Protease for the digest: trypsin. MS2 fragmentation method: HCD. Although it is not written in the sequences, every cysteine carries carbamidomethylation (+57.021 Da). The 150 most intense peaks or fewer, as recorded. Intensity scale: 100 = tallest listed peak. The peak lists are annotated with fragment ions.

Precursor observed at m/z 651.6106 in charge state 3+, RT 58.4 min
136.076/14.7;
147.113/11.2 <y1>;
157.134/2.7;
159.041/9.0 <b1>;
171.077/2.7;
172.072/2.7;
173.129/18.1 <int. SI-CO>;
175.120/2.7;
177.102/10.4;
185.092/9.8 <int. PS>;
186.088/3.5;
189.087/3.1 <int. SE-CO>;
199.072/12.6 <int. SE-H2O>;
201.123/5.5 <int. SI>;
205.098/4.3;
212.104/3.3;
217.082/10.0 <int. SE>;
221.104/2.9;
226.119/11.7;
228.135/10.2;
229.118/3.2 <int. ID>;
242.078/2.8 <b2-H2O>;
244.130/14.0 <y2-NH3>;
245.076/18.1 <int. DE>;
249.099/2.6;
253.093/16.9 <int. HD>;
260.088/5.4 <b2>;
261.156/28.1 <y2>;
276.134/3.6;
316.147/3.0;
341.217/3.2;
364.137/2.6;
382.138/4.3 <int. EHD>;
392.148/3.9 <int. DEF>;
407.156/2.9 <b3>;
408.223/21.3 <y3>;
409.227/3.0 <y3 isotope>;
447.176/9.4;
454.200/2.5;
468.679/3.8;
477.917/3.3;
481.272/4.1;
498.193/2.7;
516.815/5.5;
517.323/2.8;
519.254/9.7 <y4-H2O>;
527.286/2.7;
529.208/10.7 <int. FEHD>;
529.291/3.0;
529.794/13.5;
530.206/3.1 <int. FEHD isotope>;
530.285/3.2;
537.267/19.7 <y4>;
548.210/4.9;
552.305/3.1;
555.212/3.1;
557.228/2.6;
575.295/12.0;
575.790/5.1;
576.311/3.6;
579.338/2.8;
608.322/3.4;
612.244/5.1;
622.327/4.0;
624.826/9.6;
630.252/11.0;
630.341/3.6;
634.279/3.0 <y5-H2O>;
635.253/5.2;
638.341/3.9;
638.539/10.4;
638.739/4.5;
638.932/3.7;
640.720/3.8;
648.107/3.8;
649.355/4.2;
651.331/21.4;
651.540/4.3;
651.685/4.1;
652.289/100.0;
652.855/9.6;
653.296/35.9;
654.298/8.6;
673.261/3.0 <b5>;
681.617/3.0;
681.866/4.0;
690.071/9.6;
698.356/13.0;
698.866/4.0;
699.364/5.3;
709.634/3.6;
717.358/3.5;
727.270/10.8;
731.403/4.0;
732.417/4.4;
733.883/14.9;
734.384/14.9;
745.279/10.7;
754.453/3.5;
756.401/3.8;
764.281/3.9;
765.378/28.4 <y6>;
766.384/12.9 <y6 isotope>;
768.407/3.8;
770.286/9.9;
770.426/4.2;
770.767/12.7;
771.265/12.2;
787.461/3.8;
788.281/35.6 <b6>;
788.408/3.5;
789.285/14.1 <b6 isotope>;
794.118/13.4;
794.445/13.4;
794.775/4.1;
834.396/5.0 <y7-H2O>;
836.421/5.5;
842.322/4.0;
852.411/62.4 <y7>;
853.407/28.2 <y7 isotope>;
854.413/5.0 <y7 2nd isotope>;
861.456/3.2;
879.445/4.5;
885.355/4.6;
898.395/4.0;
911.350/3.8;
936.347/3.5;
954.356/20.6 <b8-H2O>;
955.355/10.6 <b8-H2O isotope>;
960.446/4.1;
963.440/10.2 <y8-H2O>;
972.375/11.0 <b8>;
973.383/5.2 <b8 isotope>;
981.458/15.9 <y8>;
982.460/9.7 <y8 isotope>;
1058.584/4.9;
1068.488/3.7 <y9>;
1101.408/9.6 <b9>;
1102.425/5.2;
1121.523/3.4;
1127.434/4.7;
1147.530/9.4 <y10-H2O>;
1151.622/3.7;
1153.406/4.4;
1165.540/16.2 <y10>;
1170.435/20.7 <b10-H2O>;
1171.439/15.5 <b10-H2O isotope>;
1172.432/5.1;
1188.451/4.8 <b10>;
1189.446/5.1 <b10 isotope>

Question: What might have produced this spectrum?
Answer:
1) (carb)-DTFEHDPSESIDEFNK - near certain, 99%